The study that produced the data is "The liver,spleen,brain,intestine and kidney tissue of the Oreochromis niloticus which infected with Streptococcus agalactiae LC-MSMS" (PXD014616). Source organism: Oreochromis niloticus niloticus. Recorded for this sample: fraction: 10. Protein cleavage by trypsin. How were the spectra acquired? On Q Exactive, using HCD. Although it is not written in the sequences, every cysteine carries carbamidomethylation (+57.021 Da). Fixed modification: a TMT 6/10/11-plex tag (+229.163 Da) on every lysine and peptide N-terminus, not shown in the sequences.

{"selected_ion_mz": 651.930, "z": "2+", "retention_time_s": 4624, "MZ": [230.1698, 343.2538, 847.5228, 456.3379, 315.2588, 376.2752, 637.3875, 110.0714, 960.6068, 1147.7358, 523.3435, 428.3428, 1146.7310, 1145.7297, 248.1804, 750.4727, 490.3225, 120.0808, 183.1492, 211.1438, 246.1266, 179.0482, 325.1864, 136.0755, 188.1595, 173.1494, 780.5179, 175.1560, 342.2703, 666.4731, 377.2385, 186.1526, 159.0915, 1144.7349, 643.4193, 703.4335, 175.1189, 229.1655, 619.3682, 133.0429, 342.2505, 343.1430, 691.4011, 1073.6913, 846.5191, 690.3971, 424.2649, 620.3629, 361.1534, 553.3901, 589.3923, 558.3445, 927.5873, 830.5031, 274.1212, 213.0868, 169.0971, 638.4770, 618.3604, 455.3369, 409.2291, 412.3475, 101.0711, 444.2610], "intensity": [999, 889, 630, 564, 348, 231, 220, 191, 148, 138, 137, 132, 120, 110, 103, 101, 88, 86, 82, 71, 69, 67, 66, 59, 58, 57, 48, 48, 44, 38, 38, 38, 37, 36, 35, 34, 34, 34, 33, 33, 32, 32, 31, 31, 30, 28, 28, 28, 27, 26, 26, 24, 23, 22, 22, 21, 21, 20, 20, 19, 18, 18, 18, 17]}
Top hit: LLPLNFK - 99%
Modifications: only the fixed ones
Chemical formula: C58[13C]8H109N11[15N]2O13
Calculated monoisotopic mass: 1301.8477 Da
Bonds covered: 6 of 6
Observed mass: 1301.845 Da
Annotation: whole tag = 230.1698; b1 = 343.2538; y5 = 847.5228; b2 = 456.3379; a1 = 315.2588; y1 = 376.2752; y3 = 637.3875; y6 = 960.6068; y2 = 523.3435; a2 = 428.3428; y4 = 750.4727; Imm-F = 120.0808; int LP-CO = 183.1492; int LP = 211.1438; int PLN = 325.1864; b5 = 780.5179; b4 = 666.4731; precursor-NH3^2 = 643.4193; y5^2 = 424.2649; y3-NH3 = 620.3629; b3 = 553.3901; b6 = 927.5873; y5-NH3 = 830.5031; a4 = 638.4770
Looks chimeric with: FLVNPDPALHPICPWPLPHR [z=4] - y1 = 175.1189; y3 = 409.2291; b2 = 490.3225; b3 = 589.3923; y5 = 619.3682; b4 = 703.4335